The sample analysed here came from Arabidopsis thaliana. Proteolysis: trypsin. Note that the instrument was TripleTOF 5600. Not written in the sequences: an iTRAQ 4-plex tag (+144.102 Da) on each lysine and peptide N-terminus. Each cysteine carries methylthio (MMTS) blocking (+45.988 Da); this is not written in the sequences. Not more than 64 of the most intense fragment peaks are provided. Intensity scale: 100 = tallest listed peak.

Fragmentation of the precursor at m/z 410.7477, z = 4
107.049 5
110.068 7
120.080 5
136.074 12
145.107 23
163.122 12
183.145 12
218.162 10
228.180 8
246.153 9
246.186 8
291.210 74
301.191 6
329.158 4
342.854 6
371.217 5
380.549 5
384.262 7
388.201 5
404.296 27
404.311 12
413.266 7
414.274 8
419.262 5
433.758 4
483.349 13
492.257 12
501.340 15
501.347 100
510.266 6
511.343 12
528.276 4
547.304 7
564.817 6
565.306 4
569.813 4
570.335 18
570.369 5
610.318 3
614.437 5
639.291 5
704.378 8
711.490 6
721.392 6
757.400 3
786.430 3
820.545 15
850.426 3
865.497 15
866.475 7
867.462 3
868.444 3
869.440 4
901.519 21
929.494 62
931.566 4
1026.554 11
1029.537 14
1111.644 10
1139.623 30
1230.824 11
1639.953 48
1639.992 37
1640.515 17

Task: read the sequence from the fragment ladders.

The precursor is at m/z 410.7477, its charge is 4+, and its neutral mass is 1638.962 Da.

We read the y series from the C-terminus, starting from water plus a proton (19.018):
y1 291.210: +272.192 = K(+144.10)
y2 404.296: +113.086 = L/I
y3 501.347: +97.051 = P
y4 614.437: +113.090 = L/I
y5 711.490: +97.053 = P
MH+ exceeds the last y ion by 928.48, corresponding to a gap, not read here

The b series goes from the N-terminus, and its starting value is a proton (1.007):
b1 246.153: +245.146 = T with the terminal +144.10
b3 510.266: +264.113 = maybe T + Y; order not shown
b5 929.494: +419.228 = maybe K(+144.10) + M(+15.99); order not shown
b6 1026.554: +97.060 = P
b7 1139.623: +113.069 = L/I
From the final b ion to the whole peptide (MH+ minus water): 482.34 = a gap, not read here

Partial sequence: T[264.113][419.228]PLPLK. I and L are not distinguished.

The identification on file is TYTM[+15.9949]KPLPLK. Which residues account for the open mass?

The gap of 264.113 is YT, calculated 264.111.
The gap of 419.228 is M[+15.9949]K[+144.1021], calculated 419.232.
Peptide mass: 1638.974 Da (calculated).

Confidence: near certain
Peaks accounted for: 136.074 is Imm-Y; 145.107 is intact tag; 218.162 is a(1); 246.153 is b(1); 291.210 is y(1); 404.296 is y(2); 492.257 is b(3)-H2O; 501.347 is y(3); 510.266 is b(3); 614.437 is y(4); 639.291 is b(4)-H2O; 711.490 is y(5); 865.497 is b(5)-CH4SO; 929.494 is b(5); 1026.554 is b(6); 1139.623 is b(7)